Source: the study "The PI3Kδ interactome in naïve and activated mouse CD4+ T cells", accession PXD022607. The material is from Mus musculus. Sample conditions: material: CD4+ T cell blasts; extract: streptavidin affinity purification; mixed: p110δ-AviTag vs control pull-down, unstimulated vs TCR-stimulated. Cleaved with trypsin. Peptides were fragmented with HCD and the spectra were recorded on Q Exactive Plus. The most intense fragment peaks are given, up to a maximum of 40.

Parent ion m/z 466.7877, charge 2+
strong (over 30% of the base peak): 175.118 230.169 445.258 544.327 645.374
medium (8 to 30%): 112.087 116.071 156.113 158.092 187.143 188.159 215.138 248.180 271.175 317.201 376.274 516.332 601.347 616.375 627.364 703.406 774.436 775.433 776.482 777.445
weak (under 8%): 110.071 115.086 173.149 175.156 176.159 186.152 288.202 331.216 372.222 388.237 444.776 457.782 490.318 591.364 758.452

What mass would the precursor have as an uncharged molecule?
It comes to 931.561 Da, via (m/z − 1.00728) × 2.

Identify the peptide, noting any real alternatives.
(+229.16)-SAGVTLR
Reliability: probable, 95%

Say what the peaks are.
112.087 (Imm-R-NH3), 158.092 (y1-NH3), 175.118 (y1), 187.143 (internal TL-CO), 215.138 (internal TL), 230.169 (whole tag), 271.175 (y2-NH3), 288.202 (y2), 317.201 (b1), 372.222 (y3-NH3), 388.237 (b2), 445.258 (b3), 457.782 (precursor-H2O²⁺), 516.332 (a4), 544.327 (b4), 616.375 (y6), 627.364 (b5-H2O), 645.374 (b5), 758.452 (b6)